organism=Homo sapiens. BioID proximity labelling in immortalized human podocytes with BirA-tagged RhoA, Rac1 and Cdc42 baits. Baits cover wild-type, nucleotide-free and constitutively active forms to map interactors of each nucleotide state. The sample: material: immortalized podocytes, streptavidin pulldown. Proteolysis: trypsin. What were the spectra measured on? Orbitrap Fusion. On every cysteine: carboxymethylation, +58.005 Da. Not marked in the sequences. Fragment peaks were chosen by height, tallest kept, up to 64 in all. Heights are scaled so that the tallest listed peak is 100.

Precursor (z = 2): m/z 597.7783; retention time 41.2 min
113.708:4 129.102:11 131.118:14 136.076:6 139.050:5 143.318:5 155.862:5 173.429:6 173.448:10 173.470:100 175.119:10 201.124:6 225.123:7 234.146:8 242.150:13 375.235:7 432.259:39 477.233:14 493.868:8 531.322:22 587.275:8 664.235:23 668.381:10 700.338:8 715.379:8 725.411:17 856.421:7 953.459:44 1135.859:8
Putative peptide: (-17.03)-QDGGEGHVGTVR
Posterior probability: 99%
Modified residues: cyclisation to pyroglutamate on the N-terminus; Chemical formula: C48H75N17O19; Calculated monoisotopic mass: 1193.5425 Da; Backbone bonds with an ion: 6 of 11; Taxon: Homo sapiens
What each peak is:
175.119: y(1)+
375.235: y(3)+
432.259: y(4)+
531.322: y(5)+
668.381: y(6)+
725.411: y(7)+
664.235: b(7)+